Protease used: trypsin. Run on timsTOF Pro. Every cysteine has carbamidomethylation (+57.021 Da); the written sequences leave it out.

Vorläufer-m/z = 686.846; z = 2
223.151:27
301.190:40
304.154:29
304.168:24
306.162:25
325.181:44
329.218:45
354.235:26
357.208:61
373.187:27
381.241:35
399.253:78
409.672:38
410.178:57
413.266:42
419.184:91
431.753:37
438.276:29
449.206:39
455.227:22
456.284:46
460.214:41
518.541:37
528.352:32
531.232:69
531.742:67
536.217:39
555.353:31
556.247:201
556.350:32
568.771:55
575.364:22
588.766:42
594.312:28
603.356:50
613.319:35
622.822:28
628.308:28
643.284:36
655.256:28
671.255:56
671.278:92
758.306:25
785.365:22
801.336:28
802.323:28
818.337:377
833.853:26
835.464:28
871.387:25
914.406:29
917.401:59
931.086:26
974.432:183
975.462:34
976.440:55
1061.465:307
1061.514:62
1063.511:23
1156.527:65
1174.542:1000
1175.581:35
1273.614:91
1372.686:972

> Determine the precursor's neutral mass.
Subtract 1.00728 from the m/z and multiply the result by 2: 1371.677 Da.

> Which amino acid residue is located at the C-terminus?
It is glutamate (E).

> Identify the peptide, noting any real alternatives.
VVLSGVFDHDRE
P(correct): 99%
Competing matches: -

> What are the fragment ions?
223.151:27 unassigned
301.190:40 unassigned
304.154:29 unassigned
304.168:24 unassigned
306.162:25 unassigned
325.181:44 unassigned
329.218:45 unassigned
354.235:26 unassigned
357.208:61 unassigned
373.187:27 unassigned
381.241:35 unassigned
399.253:78 b4
409.672:38 y6²⁺
410.178:57 unassigned
413.266:42 unassigned
419.184:91 y3
431.753:37 unassigned
438.276:29 b5-H2O
449.206:39 unassigned
455.227:22 unassigned
456.284:46 b5
460.214:41 unassigned
518.541:37 unassigned
528.352:32 unassigned
531.232:69 y9²⁺
531.742:67 unassigned
536.217:39 unassigned
555.353:31 b6
556.247:201 y4
556.350:32 unassigned
568.771:55 unassigned
575.364:22 unassigned
588.766:42 unassigned
594.312:28 unassigned
603.356:50 unassigned
613.319:35 b11²⁺
622.822:28 unassigned
628.308:28 y11-H2O²⁺
643.284:36 unassigned
655.256:28 unassigned
671.255:56 unassigned
671.278:92 y5
758.306:25 unassigned
785.365:22 unassigned
801.336:28 unassigned
802.323:28 unassigned
818.337:377 y6
833.853:26 unassigned
835.464:28 unassigned
871.387:25 unassigned
914.406:29 unassigned
917.401:59 y7
931.086:26 unassigned
974.432:183 y8
975.462:34 unassigned
976.440:55 unassigned
1061.465:307 y9
1061.514:62 unassigned
1063.511:23 unassigned
1156.527:65 y10-H2O
1174.542:1000 y10
1175.581:35 unassigned
1273.614:91 y11
1372.686:972 prec

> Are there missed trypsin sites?
Number missed: 1, directly after R11.

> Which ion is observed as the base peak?
The annotation at m/z 1174.542 is y10, which stands for the last 10 residues (LSGVFDHDRE), charge 1+.